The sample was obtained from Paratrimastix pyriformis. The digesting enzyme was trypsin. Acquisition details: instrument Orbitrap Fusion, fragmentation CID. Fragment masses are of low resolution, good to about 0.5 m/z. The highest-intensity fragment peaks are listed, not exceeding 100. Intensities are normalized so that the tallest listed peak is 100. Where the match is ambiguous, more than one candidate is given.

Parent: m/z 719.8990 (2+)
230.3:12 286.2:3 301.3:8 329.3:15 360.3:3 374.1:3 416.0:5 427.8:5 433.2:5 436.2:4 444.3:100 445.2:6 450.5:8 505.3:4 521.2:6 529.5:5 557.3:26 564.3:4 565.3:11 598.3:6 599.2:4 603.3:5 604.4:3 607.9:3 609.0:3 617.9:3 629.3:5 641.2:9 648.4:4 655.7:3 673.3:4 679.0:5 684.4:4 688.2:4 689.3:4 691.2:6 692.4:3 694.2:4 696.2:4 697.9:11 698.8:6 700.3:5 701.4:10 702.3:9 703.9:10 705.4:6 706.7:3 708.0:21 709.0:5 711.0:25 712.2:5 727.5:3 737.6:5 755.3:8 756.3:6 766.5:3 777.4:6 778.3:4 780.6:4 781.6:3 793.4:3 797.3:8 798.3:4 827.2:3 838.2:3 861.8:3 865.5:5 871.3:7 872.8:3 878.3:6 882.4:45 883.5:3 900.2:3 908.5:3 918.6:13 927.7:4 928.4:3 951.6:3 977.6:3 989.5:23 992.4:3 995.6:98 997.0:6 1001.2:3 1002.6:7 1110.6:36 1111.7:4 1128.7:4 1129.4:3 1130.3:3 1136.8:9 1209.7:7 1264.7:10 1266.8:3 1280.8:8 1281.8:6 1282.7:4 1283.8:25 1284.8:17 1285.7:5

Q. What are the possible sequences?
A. [+229.1629]-VDLPTYAFQR
Reliability: very high

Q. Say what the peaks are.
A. y3 at 450.5, y5 at 684.4, y7 at 882.4, y8 at 995.6, y9 at 1110.6, b1 at 329.3, b2 at 444.3, b3 at 557.3, b6 at 918.6, b7 at 989.5, b8 at 1136.8, b9 at 1264.7, y2-NH3 at 286.2, y7-NH3 at 865.5, y8-H2O at 977.6, b5-H2O at 737.6, a1 at 301.3, a3 at 529.5, precursor-H2O^2+ at 711.0, b2 isotope at 445.2, y7 isotope at 883.5, y9 isotope at 1111.7

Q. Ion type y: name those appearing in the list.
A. y3, y5, y7, y8 and y9.

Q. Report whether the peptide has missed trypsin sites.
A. None.

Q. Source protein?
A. Narbonolide/10-deoxymethynolide synthase PikA1 (PAPYR_8948, A0ABQ8U9J5), residues 14547 to 14556.

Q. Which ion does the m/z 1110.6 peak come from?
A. That peak, m/z 1110.6, is y9: the last 9 residues (DLPTYAFQR), charge 1+.